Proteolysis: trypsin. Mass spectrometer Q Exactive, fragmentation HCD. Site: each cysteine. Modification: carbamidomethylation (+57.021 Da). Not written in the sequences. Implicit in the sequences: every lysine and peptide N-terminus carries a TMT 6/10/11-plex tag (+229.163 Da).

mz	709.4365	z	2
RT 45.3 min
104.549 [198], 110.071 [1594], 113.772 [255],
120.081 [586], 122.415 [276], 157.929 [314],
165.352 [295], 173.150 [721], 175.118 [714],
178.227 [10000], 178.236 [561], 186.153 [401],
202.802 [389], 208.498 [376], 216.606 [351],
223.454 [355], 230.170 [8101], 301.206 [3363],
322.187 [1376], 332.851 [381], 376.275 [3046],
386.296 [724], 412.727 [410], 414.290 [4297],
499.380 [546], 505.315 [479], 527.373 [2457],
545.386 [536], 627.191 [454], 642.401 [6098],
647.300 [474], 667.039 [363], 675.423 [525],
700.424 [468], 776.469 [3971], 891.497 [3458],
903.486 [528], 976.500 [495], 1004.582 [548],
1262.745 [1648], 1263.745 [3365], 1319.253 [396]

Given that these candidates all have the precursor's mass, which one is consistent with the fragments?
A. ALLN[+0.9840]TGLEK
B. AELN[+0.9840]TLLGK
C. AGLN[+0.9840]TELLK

Selected: A, ALLN[+0.9840]TGLEK.

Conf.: 0.99
Peak assignments: 230.170 cleaved tag, 301.206 b_1, 376.275 y_1, 386.296 a_2, 414.290 b_2, 499.380 a_3, 505.315 y_2, 527.373 b_3, 642.401 b_4, 675.423 y_4, 700.424 p-H2O^2+, 776.469 y_5, 891.497 y_6, 1004.582 y_7